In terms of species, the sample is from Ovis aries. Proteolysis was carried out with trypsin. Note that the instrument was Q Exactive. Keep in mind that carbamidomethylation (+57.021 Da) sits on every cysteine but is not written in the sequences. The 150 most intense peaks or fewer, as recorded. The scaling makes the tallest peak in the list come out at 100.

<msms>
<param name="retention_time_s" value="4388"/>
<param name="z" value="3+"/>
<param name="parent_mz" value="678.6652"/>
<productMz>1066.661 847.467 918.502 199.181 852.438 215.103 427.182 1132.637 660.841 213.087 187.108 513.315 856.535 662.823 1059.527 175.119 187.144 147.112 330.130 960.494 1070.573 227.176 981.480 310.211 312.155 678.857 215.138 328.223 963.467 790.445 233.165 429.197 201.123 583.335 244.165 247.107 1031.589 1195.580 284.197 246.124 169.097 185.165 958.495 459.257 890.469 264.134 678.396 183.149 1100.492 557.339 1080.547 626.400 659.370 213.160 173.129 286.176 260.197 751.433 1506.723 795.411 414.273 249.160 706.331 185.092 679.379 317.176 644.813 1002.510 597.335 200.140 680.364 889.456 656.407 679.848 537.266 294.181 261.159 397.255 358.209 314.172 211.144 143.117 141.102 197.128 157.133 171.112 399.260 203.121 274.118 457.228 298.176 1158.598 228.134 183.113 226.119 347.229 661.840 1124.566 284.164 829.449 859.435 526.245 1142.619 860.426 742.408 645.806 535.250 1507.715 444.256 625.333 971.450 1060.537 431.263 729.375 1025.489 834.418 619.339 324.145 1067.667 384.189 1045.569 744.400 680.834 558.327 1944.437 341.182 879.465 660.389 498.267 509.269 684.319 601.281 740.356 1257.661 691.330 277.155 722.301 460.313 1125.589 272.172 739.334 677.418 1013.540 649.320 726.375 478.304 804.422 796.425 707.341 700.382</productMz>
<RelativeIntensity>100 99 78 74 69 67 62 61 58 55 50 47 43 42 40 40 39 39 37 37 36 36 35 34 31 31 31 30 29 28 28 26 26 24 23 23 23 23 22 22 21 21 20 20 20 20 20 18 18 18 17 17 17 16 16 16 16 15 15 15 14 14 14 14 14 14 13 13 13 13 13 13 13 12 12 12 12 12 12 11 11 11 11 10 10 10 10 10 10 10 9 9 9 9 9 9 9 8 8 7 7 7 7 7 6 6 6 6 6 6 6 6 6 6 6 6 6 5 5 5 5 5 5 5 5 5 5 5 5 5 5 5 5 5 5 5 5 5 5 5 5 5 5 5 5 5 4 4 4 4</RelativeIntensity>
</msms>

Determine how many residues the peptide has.
It has 18 residues.

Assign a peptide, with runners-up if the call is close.
VDVDVPDVDVEGPDWHLK
Match probability: 0.99

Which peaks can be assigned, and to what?
147.112 = y1 | 187.108 = a2 | 215.103 = b2 | 260.197 = y2 | 286.176 = a3 | 314.172 = b3 | 397.255 = y3 | 429.197 = b4 | 583.335 = y4 | 740.356 = b7 | 795.411 = y6 | 834.418 = y7-18 | 852.438 = y7 | 963.467 = y8-18 | 981.480 = y8 | 1080.547 = y9 | 1195.580 = y10 | 1506.723 = y13 | 1507.715 = y13 M+1

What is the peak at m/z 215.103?
The peak at m/z 215.103 is b2: the first 2 residues (VD), charge 1+.

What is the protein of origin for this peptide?
PDZ domain-containing protein (JEQ12_011133, A0A835ZU67), residues 2325 to 2342; it is shared, with other genes numbering 1.

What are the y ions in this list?
y1, y2, y3, y4, y6, y7, y8, y9, y10 and y13.